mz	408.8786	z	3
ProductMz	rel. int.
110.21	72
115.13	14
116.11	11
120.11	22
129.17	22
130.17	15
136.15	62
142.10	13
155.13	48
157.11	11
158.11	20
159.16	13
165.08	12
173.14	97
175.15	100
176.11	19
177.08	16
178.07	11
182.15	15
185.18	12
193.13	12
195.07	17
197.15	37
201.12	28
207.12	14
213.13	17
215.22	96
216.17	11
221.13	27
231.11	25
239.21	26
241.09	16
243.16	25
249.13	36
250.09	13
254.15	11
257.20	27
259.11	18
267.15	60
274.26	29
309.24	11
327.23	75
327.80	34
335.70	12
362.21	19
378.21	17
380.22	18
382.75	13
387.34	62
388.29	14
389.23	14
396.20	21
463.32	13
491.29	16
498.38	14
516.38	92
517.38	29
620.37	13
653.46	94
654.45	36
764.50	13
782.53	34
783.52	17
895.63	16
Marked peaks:
175.15	y1
274.26	y2
387.34	y3
516.38	y4
653.46	y5
327.23	y5++
782.53	y6
895.63	y7
201.12	b2
158.11	y1-NH3
257.20	y2-NH3
498.38	y4-H2O
173.14	a2
110.21	imm. H
388.29	y3 isotope
517.38	y4 isotope
654.45	y5 isotope
783.52	y6 isotope
Peptide: AEELEHELVR
Chance of being right: 99%
Modified residues: none
Monoisotopic mass: 1223.6146 Da
Precursor mass error: -0.5 ppm
Explained intensity: 46%
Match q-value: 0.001
Order not shown by the fragments: A1-E2

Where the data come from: Proteins were subjected to digestion with trypsin. The technique used to fragment the peptides was HCD. Expect fragment mass errors of up to 0.5 m/z.